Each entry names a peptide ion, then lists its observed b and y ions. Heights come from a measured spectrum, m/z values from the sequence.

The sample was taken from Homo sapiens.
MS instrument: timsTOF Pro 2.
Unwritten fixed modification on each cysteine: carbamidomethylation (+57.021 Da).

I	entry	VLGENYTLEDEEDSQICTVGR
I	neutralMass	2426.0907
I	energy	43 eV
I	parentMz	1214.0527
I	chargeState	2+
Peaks
1134.531 | 999 "b10"
676.330 | 793 "b6"
331.209 | 752 "y3"
432.257 | 679 "y4"
513.267 | 598 "b5"
890.462 | 598 "b8"
592.287 | 484 "y5"
399.224 | 443 "b4"
920.462 | 391 "y8"
833.430 | 371 "y7"
1507.643 | 371 "b13"
1408.601 | 268 "y12"
1019.504 | 247 "b9"
777.378 | 206 "b7"
705.371 | 103 "y6"
1392.617 | 93 "b12"
END

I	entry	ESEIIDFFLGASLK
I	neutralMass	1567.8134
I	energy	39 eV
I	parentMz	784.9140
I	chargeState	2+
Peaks
997.535 | 999 "y9"
735.440 | 757 "y7"
346.124 | 735 "b3"
475.287 | 708 "y5"
1110.619 | 705 "y10"
588.372 | 614 "y6"
882.508 | 370 "y8"
347.229 | 266 "y3"
687.320 | 212 "b6"
459.209 | 155 "b4"
572.293 | 141 "b5"
418.266 | 131 "y4"
834.388 | 116 "b7"
1223.703 | 109 "y11"
1352.746 | 99 "y12"
1151.562 | 84 "b10"
260.197 | 72 "y2"
1439.778 | 62 "y13"
981.456 | 44 "b8"
END

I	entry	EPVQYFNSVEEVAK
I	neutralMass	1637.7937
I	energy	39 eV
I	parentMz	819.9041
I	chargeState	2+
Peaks
317.218 | 999 "y3"
764.361 | 763 "b6"
454.230 | 752 "b4"
575.304 | 730 "y5"
674.372 | 709 "y6"
878.404 | 687 "b7"
446.261 | 601 "y4"
1022.515 | 591 "y9"
227.103 | 516 "b2"
1313.637 | 505 "y11"
1064.505 | 398 "b9"
617.293 | 365 "b5"
875.447 | 311 "y8"
1185.579 | 118 "y10"
761.404 | 97 "y7"
END

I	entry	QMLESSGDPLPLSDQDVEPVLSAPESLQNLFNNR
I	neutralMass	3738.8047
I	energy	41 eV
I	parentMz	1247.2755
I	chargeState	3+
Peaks
899.976 | 999 "y16²⁺"
289.162 | 946 "y2"
1058.482 | 872 "b10"
964.497 | 776 "y17²⁺"
663.357 | 744 "y5"
1341.672 | 723 "y24²⁺"
260.106 | 701 "b2"
403.205 | 701 "y3"
745.373 | 659 "y13²⁺"
945.398 | 616 "b9"
1105.575 | 574 "y9"
1268.619 | 574 "b12"
801.915 | 563 "y14²⁺"
502.233 | 553 "b4"
701.857 | 542 "y12²⁺"
1234.617 | 532 "y10"
550.273 | 521 "y4"
848.345 | 446 "b8"
1402.707 | 414 "y12"
777.400 | 361 "y6"
1018.543 | 351 "y8"
666.339 | 298 "y11²⁺"
373.190 | 287 "b3"
1489.739 | 213 "y13"
1331.670 | 191 "y11"
905.459 | 106 "y7"
END

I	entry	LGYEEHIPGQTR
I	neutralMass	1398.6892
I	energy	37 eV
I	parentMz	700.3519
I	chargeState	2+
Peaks
558.299 | 999 "y5"
729.320 | 509 "b6"
592.261 | 444 "b5"
808.442 | 431 "y7"
461.247 | 255 "y4"
842.404 | 242 "b7"
671.383 | 215 "y6"
937.485 | 163 "y8"
939.457 | 131 "b8"
1066.528 | 124 "y9"
END

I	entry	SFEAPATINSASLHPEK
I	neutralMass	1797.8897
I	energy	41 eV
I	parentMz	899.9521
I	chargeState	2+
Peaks
364.150 | 999 "b3"
982.495 | 483 "y9"
1364.717 | 363 "y13"
373.208 | 334 "y3"
235.108 | 319 "b2"
510.267 | 319 "y4"
710.383 | 308 "y6"
435.187 | 284 "b4"
868.452 | 284 "y8"
623.351 | 275 "y5"
781.420 | 275 "y7"
1095.579 | 173 "y10"
1267.664 | 170 "y12"
1564.797 | 164 "y15"
1426.696 | 161 "b14"
603.277 | 158 "b6"
1196.627 | 149 "y11"
1435.754 | 149 "y14"
1089.521 | 144 "b11"
931.452 | 105 "b9"
704.325 | 94 "b7"
532.240 | 88 "b5"
817.409 | 64 "b8"
END

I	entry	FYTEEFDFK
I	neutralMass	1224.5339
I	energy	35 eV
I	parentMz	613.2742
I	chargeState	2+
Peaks
915.409 | 999 "y7"
556.277 | 548 "y4"
1078.473 | 389 "y8"
409.208 | 364 "y3"
412.187 | 328 "b3"
311.139 | 292 "b2"
814.362 | 246 "y6"
670.272 | 225 "b5"
294.181 | 205 "y2"
685.319 | 143 "y5"
817.340 | 108 "b6"
1079.436 | 108 "b8"
END

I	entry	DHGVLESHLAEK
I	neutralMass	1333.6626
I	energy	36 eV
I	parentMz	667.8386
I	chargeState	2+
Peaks
347.193 | 999 "y3"
1059.522 | 919 "b10"
738.342 | 783 "b7"
310.115 | 613 "b3"
813.410 | 590 "y7"
1082.584 | 568 "y10"
1025.563 | 397 "y9"
926.494 | 114 "y8"
END